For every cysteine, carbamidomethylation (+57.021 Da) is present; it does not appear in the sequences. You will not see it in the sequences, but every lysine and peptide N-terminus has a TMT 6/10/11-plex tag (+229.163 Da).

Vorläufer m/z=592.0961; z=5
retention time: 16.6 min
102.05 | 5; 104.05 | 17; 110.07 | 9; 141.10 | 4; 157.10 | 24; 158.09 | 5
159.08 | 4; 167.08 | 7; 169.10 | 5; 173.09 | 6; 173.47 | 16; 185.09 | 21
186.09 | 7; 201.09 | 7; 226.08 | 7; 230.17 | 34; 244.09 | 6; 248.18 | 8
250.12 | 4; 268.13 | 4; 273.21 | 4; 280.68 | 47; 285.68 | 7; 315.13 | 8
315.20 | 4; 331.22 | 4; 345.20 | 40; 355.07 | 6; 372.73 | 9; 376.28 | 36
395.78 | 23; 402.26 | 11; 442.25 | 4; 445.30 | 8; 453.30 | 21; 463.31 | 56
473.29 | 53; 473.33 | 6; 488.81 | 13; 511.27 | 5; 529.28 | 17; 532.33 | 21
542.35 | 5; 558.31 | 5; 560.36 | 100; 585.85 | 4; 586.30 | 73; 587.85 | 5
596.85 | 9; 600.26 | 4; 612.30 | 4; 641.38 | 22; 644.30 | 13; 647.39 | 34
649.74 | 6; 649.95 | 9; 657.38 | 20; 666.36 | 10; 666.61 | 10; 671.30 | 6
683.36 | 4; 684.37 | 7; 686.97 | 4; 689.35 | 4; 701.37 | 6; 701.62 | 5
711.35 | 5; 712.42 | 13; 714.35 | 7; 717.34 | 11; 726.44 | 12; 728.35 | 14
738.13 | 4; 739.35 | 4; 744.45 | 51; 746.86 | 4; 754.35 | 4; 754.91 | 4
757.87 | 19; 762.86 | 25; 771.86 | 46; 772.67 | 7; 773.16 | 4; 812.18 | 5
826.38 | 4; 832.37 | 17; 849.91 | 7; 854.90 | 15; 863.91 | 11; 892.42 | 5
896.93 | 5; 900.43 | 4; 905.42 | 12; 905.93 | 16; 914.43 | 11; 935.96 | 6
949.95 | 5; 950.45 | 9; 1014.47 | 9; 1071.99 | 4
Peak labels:
m/z 102.05: imm E
m/z 104.05: imm M
m/z 141.10: PA-CO internal
m/z 157.10: PS-CO internal
m/z 158.09: NA-CO internal
m/z 159.08: AS internal
m/z 167.08: PS-H2O internal
m/z 169.10: PA internal
m/z 173.09: TA internal
m/z 185.09: PS internal
m/z 186.09: NA internal
m/z 201.09: AE internal
m/z 226.08: EN-H2O internal
m/z 230.17: whole tag
m/z 244.09: EN internal
m/z 280.68: y3 2+
m/z 315.13: AEN internal
m/z 315.20: y4-H2O 2+
m/z 345.20: b1
m/z 372.73: y5 2+
m/z 376.28: y1
m/z 442.25: b2
m/z 445.30: y2-H2O
m/z 463.31: y2
m/z 511.27: b3-H2O
m/z 529.28: b3
m/z 542.35: y3-H2O
m/z 558.31: a4
m/z 560.36: y3
m/z 586.30: b4
m/z 600.26: PSTAEN internal
m/z 644.30: b10 2+
m/z 647.39: y4
m/z 689.35: a5
m/z 717.34: b5
m/z 726.44: y5-H2O
m/z 728.35: b12 2+
m/z 744.45: y5
m/z 762.86: b13-H2O 2+
m/z 771.86: b13 2+
m/z 832.37: b6
m/z 854.90: b15-H2O 2+
m/z 863.91: b15 2+
m/z 905.42: b16-H2O 2+
m/z 905.93: b16-H2O 2+ iso1
m/z 914.43: b16 2+
m/z 949.95: b17 2+
m/z 950.45: b17 2+ iso1
m/z 1014.47: b18 2+
First choice: DPSGMDGNQRPASPSTAENAPSPSK
Assignment confidence: 99%
Modified residues: only the fixed ones; Chemical formula: C116[13C]8H200N34[15N]2O45S; Calculated monoisotopic mass: 2955.4398 Da; Error: +1.5 ppm; Share of listed intensity explained: 66%; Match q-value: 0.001; From protein: LisH domain-containing protein (CTHT_0047260, G0S9V0); Protein's organism: Chaetomium thermophilum

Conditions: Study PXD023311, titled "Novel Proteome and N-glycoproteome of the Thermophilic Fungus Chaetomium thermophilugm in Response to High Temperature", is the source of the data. The sample was taken from Thermochaetoides thermophila. Conditions of this sample: strain: CGMCC 3.17990; material: mycelium; medium: CCM medium; time: 3 days growth; temperature: 30, 50 and 55 °C mixed in one TMT set; fraction: 4. Protease: trypsin. Instrument and fragmentation method: Q Exactive Plus, HCD.